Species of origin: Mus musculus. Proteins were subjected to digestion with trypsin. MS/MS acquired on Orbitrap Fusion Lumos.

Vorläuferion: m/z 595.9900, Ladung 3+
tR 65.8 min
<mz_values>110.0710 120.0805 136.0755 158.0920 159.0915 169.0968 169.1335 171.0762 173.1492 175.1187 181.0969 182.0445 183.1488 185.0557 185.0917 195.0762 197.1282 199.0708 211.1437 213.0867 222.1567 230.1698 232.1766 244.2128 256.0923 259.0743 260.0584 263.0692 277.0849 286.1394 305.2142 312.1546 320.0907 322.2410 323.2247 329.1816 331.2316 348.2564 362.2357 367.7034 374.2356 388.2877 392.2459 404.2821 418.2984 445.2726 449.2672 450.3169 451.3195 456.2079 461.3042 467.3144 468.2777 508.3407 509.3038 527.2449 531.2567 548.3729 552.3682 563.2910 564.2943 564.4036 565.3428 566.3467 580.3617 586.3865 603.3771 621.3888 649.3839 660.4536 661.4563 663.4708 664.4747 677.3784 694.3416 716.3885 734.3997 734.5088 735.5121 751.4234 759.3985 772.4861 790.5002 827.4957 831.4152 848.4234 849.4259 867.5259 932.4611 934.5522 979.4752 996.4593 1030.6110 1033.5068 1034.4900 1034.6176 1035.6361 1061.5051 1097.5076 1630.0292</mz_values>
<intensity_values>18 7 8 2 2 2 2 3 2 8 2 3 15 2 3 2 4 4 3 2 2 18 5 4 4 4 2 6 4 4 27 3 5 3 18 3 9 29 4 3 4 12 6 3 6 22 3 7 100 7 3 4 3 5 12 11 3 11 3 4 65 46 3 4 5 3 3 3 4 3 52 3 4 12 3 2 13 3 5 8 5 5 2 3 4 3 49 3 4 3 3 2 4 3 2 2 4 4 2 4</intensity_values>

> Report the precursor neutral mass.
1784.948 Da. Working: subtract the proton mass 1.00728 from the m/z, then multiply by 3.

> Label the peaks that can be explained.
{"451.3195": "y1 +K(+304.21)", "564.4036": "y2 +L", "661.4563": "y3 +P", "331.2316": "y3^2", "790.5002": "y4 +E", "392.2459": "b1 +(+304.21)-S", "449.2672": "b2 +G", "564.2943": "b3 +D", "677.3784": "b4 +L", "734.3997": "b5 +G", "849.4259": "b6 +D", "996.4593": "b7 +M(+15.99)", "772.4861": "y4-18", "716.3885": "b5-18", "831.4152": "b6-18", "932.4611": "b7-64", "1061.5051": "b8-64", "649.3839": "a4", "183.1488": "int PL-28", "211.1437": "int PL", "259.0743": "int M(+15.99)E-18", "263.0692": "int DM(+15.99)", "277.0849": "int M(+15.99)E", "286.1394": "int GDL", "320.0907": "int GDM(+15.99)", "305.2142": "whole tag"}

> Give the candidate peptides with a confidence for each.
(+304.21)-SGDLGDM(+15.99)EPLK(+304.21)
Match confidence: 99%

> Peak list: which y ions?
y1, y2, y3 and y4.

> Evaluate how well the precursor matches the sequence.
The expected m/z is 595.9898, making the error +0.3 ppm.